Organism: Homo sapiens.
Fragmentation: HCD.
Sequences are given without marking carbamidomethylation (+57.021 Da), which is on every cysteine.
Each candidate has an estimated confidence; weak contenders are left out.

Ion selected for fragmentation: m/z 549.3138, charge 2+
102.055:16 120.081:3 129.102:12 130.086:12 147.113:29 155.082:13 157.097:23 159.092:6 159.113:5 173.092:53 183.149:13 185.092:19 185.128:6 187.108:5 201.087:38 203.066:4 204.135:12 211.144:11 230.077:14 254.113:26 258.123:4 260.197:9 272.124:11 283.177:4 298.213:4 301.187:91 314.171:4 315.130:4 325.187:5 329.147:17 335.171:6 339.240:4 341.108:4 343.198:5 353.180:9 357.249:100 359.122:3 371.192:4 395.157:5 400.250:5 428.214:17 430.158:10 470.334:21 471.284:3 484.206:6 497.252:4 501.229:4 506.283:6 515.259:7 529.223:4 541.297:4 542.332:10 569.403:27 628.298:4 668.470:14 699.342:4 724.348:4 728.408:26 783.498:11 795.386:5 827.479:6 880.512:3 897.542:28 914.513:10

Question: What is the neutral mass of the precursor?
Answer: 1096.613 Da, the result of (m/z minus 1.00728) times 2.

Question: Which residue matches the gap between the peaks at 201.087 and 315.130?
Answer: With a residue mass of 114.043, asparagine (N) matches the gap of 114.043.

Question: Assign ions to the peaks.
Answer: y1 +K = 147.113; y2 +L = 260.197; y3 +P = 357.249; y4 +I = 470.334; y5 +V = 569.403; y6 +V = 668.470; y7 +D = 783.498; y8 +N = 897.542; b2 +AE = 201.087; b3 +N = 315.130; b4 +D = 430.158; b5 +V = 529.223; b6 +V = 628.298; y1-18 = 129.102; y1-17 = 130.086; y3-18 = 339.240; y8-17 = 880.512; b7-17 = 724.348; a2 = 173.092; a5 = 501.229; int(IP-28) = 183.149; int(IP) = 211.144; int(ND) = 230.077; int(DVV) = 314.171; int(NDV) = 329.147; int(END-18) = 341.108; int(END) = 359.122; int(NDVV) = 428.214; immonium E = 102.055

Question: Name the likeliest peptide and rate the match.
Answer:
1) AENDVVIPLK (0.99)

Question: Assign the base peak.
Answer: The signal at m/z 357.249 is annotated y3: the last 3 residues (PLK), charge 1+.

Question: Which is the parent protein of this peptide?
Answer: Carboxymethylenebutenolidase homolog (CMBL, Q96DG6), residues 176 to 185.